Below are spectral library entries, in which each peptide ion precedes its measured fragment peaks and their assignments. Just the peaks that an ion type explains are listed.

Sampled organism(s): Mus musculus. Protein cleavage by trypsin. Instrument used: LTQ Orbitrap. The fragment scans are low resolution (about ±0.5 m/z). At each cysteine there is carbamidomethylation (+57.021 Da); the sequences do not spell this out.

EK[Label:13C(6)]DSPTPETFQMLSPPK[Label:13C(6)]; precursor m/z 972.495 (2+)
347.26  9 <y3>
379.12  2 <b3>
434.33  2 <y4>
547.30  2 <y5>
646.33  5 <b6-18>
678.42  2 <y6>
774.43  2 <y14-18(2+)>
783.51  9 <y14(2+)>
872.52  3 <b8-18>
890.45  2 <b8>
907.79  8 <y16(2+)>
953.47  4 <y8>
963.54  100 <p-18(2+)>
1054.50  6 <y9>
1183.52  2 <y10>
1280.59  23 <y11>
1281.76  5 <y11 M+1>
1478.64  32 <y13>
1479.66  4 <y13 M+1>
1492.68  6 <b13-18>
1510.71  3 <b13>
1565.94  12 <y14>
1566.95  3 <y14 M+1>
1580.77  3 <b14-17>
1597.77  19 <b14>
1680.89  3 <y15>
Confidence in the match: very high, 99%

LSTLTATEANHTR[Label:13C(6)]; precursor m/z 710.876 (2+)
282.27  4 <y2>
284.18  3 <b3-18>
419.29  5 <y3>
503.79  3 <y9(2+)>
533.35  13 <y4>
560.39  7 <y10(2+)>
569.40  3 <b6-18>
601.76  12 <y11-18(2+)>
604.41  21 <y5>
610.97  17 <y11(2+)>
654.46  7 <y12(2+)>
670.30  5 <b7-18>
701.77  100 <p-18(2+)>
733.40  16 <y6>
799.47  3 <b8-18>
834.42  32 <y7>
835.55  4 <y7 M+1>
887.49  4 <y8-18>
905.45  28 <y8>
906.59  4 <y8 M+1>
1006.54  34 <y9>
1007.48  5 <y9 M+1>
1119.62  4 <y10>
1139.54  9 <b11>
1240.62  3 <b12>
Confidence in the match: very high, 99%